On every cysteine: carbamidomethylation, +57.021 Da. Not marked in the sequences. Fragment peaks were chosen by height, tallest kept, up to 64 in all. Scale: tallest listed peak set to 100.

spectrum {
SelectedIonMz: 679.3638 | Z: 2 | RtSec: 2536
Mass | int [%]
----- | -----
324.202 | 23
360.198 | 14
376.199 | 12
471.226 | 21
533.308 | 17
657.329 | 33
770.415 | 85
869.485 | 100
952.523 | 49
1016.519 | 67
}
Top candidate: EVIM(ox)VLM(diox)AYIK (about even)
Marked peaks:
VIM(ox) internal 360.198
b4-H2O 471.226
y5 657.329
y6 770.415
y7 869.485
y8-CH4SO 952.523
y8 1016.519

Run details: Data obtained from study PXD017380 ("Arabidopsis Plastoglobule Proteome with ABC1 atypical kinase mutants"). The sample under study is from Arabidopsis thaliana. The sample: strain: Col-0; time: 2.5 weeks growth; medium: soil, 16 hour photoperiod. The protein sample was treated with trypsin for digestion. MS used: Q Exactive.